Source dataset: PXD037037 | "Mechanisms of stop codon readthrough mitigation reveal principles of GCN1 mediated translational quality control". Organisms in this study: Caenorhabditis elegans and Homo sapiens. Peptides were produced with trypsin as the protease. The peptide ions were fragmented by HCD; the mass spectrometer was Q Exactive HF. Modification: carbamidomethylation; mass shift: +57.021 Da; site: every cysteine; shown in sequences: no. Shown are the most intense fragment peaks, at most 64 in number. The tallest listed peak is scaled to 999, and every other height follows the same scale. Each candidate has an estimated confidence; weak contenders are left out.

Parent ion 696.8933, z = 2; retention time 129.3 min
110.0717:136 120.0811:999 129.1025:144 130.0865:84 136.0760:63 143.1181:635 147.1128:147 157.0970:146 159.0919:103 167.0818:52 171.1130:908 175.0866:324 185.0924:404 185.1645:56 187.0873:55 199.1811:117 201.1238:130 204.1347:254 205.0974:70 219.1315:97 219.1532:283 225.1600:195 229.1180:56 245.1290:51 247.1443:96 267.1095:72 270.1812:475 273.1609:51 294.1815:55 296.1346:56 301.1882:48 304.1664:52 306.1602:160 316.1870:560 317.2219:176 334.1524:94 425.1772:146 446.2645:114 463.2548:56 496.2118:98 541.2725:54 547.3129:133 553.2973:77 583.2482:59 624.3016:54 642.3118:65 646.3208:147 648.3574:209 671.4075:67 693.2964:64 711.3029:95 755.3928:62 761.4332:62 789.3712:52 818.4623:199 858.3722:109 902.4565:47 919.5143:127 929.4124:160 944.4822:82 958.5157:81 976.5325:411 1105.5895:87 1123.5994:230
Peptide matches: {"GIVFGTGLTTEIGK": 0.99}
Modified residues: none | Monoisotopic mass: 1391.7660 Da | Precursor mass error: +4.3 ppm | Bond coverage: 12 of 13 | Protein match: Calcium-transporting ATPase (sca-1, G5EEK8) | Protein positions: 223-236 | Precursor neutral mass: 1391.772 Da | Stretches of unproven order: G1-I2
Fragment ions: y1 147.1128 | y2 204.1347 | y3 317.2219 | y4 446.2645 | y5 547.3129 | y6 648.3574 | y7 761.4332 | y8 818.4623 | y9 919.5143 | y10 976.5325 | y11 1123.5994 | b2 171.1130 | b3 270.1812 | y1-H2O 129.1025 | y1-NH3 130.0865 | y10-H2O 958.5157 | y11-H2O 1105.5895 | y11-H2O^2+ 553.2973 | a2 143.1181 | internal-FG 205.0974 | internal-VF 247.1443 | internal-VFG 304.1664 | internal-LTT 316.1870 | immonium F 120.0811